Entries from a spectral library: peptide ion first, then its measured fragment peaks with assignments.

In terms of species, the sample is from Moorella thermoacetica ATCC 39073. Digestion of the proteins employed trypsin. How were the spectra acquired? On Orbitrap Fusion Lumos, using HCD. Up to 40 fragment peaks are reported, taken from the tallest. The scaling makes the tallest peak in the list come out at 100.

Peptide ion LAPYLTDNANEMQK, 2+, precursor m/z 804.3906
* 129.102 [10] y1-H2O+
* 136.076 [15] Imm-Y
* 147.113 [13] y1+
* 157.133 [18] a2+
* 178.242 [30]
* 185.128 [11] b2+
* 233.129 [100] int. PY-CO
* 254.150 [10]
* 258.109 [14]
* 261.123 [86] int. PY
* 275.173 [10] y2+
* 300.157 [11]
* 311.136 [30]
* 329.146 [16]
* 344.201 [10]
* 374.205 [20] int. PYL
* 406.214 [16] y3+
* 502.269 [13]
* 511.253 [13]
* 512.257 [23]
* 513.253 [24]
* 529.261 [12]
* 530.263 [17]
* 531.263 [19]
* 584.294 [12]
* 601.305 [11]
* 616.356 [12]
* 644.349 [20]
* 649.302 [20] y5+
* 703.325 [10] y12-H2O++
* 712.334 [33] y12++
* 715.390 [14]
* 720.337 [14] y6+
* 834.376 [29] y7+
* 949.406 [30] y8+
* 1050.452 [87] y9+
* 1146.506 [11] y10-NH3+
* 1163.536 [74] y10+
* 1326.595 [33] y11+
* 1423.667 [14] y12+
Confidence in the match: 99%